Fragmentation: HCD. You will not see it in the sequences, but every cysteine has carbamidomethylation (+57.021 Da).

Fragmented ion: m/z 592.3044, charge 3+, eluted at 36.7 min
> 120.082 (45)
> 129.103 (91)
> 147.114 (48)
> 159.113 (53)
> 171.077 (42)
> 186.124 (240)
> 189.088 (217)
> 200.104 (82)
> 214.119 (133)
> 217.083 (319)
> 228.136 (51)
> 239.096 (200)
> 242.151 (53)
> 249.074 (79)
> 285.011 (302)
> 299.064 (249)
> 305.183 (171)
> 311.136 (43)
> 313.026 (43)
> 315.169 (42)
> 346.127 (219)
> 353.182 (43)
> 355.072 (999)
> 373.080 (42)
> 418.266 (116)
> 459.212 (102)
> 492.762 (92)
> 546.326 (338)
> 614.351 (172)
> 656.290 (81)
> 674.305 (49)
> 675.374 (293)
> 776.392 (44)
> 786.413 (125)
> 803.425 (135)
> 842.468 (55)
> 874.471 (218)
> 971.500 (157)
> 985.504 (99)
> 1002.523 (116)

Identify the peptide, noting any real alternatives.
SEELQSVQAQEGALGTK
Certainty: very strong

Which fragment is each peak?
147.114,y1
305.183,y3
418.266,y4
546.326,y6
675.374,y7
803.425,y8
874.471,y9
1002.523,y10
217.083,b2
346.127,b3
459.212,b4
674.305,b6
129.103,y1-H2O
786.413,y8-NH3
985.504,y10-NH3
492.762,y10-H2O 2+
656.290,b6-H2O
189.088,a2
200.104,int(QA)
228.136,int(VQ)
242.151,int(LQ)
315.169,int(QSV)

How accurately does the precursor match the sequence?
Taking 592.2988 as the calculated m/z, the error equals +9.5 ppm.

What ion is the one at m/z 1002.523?
Ion y10 is the peak at m/z 1002.523: the last 10 residues (QAQEGALGTK), charge 1+.